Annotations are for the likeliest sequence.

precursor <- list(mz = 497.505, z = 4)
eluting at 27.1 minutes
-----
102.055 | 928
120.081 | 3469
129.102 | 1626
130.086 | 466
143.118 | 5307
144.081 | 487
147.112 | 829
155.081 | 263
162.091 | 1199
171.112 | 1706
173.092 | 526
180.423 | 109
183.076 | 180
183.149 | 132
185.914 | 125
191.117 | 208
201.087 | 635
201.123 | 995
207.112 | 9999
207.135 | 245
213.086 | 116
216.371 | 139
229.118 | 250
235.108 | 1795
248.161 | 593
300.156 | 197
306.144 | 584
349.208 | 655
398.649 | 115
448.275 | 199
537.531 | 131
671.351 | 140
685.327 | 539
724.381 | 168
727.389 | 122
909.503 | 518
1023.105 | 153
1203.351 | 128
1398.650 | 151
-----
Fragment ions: 147.112 [y1 +K]; 248.161 [y2 +T]; 349.208 [y3 +T]; 448.275 [y4 +V]; 724.381 [y6 +EF]; 909.503 [y8 +GK]; 235.108 [b2 +SF]; 306.144 [b3 +A]; 129.102 [y1-H2O]; 130.086 [y1-NH3]; 207.112 [a2]; 143.118 [AV-CO internal]; 171.112 [AV internal]; 173.092 [EA-CO internal]; 183.076 [EA-H2O internal]; 201.087 [EA internal]; 201.123 [VT internal]; 229.118 [VE internal]; 300.156 [AVE internal]; 102.055 [imm. E]; 120.081 [imm. F]
Candidate: SFAVEAETDKGKEFVTTK (99%)
Elemental formula: C88H139N21O31
Share of listed intensity explained: 88%
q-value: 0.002

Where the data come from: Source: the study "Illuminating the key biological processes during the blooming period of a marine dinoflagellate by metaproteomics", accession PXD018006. Organism(s): Prorocentrum donghaiense. Sample details: material: cells (field phytoplankton); setting: coastal sea, dinoflagellate bloom area; extract: tryptic peptides, high-pH reversed-phase fraction. The protease used was trypsin. Measured on Q Exactive HF (HCD).